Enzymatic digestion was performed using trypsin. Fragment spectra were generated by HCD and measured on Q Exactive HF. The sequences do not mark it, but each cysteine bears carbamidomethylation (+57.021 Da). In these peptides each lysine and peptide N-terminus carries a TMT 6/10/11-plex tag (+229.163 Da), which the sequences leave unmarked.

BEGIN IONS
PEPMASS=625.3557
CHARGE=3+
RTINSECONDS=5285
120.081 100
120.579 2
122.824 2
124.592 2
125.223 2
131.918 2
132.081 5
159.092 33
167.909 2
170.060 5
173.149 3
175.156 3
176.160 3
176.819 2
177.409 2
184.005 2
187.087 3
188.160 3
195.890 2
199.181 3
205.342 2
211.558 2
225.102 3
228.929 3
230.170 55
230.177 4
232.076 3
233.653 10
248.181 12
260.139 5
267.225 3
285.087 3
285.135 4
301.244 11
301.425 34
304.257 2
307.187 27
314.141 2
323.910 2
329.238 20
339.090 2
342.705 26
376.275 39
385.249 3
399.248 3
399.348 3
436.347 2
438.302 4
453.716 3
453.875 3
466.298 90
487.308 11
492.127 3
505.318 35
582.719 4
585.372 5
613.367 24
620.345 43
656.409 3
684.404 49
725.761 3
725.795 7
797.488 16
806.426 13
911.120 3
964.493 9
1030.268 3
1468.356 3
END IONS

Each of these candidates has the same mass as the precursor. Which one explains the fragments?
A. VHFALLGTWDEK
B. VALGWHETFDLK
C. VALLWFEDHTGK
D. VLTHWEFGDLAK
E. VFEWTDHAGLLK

Chosen: A (VHFALLGTWDEK). The b and y ions that match come to 14 for A, 2 for B, 2 for C, 2 for D and 2 for E.

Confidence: 99%
Peak identities:
376.275  y1 +K
505.318  y2 +E
620.345  y3 +D
806.426  y4 +W
964.493  y6 +GT
329.238  b1 +V
466.298  b2 +H
233.653  b2^2+
613.367  b3 +F
307.187  b3^2+
684.404  b4 +A
342.705  b4^2+
797.488  b5 +L
399.248  b5^2+
487.308  y2-H2O
301.244  a1
438.302  a2
585.372  a3
656.409  a4
285.135  internal HF
120.081  F immonium
159.092  W immonium
230.170  cleaved tag